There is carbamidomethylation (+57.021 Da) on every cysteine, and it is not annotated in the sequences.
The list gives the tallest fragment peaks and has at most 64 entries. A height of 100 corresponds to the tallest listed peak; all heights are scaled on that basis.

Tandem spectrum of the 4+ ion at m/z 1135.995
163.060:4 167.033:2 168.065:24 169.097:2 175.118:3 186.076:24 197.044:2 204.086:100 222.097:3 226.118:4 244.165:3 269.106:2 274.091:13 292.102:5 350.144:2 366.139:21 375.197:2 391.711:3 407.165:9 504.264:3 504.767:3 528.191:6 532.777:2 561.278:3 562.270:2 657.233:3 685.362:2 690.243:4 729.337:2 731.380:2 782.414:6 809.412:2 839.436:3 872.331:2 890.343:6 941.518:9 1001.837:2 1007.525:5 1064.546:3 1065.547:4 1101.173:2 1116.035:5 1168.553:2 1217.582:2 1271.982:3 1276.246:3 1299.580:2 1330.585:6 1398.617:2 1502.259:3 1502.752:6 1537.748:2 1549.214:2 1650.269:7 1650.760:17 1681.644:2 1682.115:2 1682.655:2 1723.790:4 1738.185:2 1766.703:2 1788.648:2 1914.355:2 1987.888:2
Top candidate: unknown

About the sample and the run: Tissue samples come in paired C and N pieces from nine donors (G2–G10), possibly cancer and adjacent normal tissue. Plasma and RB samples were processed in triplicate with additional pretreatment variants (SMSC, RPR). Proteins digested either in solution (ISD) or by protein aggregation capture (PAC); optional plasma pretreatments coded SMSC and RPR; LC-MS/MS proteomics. Proteolysis was carried out with trypsin. Fragmentation by HCD.